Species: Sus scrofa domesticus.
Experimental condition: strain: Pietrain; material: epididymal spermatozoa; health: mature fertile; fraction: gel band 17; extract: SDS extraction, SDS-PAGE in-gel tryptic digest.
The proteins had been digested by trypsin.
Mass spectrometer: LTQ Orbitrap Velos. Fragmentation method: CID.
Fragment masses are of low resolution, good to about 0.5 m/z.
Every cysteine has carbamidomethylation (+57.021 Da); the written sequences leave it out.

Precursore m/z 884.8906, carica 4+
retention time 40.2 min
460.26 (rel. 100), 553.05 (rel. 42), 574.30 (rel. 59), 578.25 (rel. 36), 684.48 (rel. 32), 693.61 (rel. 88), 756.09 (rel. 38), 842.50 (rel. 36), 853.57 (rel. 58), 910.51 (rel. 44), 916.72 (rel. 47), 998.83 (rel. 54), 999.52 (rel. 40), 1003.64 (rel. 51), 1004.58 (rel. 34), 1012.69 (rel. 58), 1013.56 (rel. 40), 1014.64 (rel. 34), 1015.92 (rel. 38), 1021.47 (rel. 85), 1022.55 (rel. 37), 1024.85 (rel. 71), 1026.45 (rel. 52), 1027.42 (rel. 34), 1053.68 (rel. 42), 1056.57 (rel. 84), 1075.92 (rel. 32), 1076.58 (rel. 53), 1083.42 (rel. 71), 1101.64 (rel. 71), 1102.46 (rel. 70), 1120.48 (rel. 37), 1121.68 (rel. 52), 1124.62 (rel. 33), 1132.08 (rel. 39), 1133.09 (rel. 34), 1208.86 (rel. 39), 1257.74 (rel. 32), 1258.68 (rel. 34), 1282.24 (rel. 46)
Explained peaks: y4 (460.26) | y5 (574.30) | y10 (1083.42) | y17^2+ (916.72) | y20^2+ (1075.92) | y23^2+ (1258.68) | b10 (1021.47) | b11 (1120.48) | b16^2+ (853.57) | b17^2+ (910.51) | b19^2+ (1024.85) | b20^2+ (1053.68) | b10 isotope (1022.55)
Proposed peptide: GLAEGDHGFHVHQ(deam)FGDNTQGCTSAGPHFNPESK (0.40); else GLAEGDHGFHVHQFGDN(deam)TQGCTSAGPHFNPESK (0.25); else GLAEGDHGFHVHQFGDNTQGCTSAGPHFNPESK via the M+1 peak (0.10); else GLAEGDHGFHVHQFGDNTQGCTSAGPHFN(deam)PESK (0.05)
From protein: Superoxide dismutase [Cu-Zn] (SOD1, P04178)
Residues: 37-69
Measured neutral mass: 3535.533 Da